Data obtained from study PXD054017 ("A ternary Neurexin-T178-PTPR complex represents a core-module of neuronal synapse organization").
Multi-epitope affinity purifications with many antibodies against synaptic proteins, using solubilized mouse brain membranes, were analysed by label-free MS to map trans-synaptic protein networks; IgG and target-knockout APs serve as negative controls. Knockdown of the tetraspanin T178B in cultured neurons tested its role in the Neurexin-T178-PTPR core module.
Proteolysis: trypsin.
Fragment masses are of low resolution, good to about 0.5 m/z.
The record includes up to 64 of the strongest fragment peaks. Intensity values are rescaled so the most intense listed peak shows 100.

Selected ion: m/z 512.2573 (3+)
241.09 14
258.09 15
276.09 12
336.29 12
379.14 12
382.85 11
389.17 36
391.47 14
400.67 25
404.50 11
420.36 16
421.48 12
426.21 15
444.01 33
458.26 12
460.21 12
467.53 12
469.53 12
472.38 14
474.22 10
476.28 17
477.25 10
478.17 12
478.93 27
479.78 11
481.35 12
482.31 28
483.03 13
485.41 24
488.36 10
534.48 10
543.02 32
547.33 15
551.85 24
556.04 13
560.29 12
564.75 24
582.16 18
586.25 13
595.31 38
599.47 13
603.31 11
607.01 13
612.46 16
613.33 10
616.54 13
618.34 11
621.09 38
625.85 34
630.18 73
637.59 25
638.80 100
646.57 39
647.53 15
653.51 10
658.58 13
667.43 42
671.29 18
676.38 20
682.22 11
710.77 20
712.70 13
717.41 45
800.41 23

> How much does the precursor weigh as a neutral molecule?
A neutral mass of 1533.750 Da follows from (m/z − 1.00728) × 3.

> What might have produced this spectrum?
EESSKQESQLLEK - 0.99

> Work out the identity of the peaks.
y_2 276.09; y_3 389.17; y_9++ 551.85; y_10++ 595.31; y_5 or b_11++ 630.18; y_11++ 638.80; y_6 717.41

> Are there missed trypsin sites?
missed=1; after K5.

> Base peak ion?
Identity of m/z 638.80: y_11++ - the last 11 residues (SSKQESQLLEK), charge 2+.

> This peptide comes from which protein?
Centrosomal protein of 170 kDa (Cep170, Q6A065, Mus musculus), residues 770 to 782.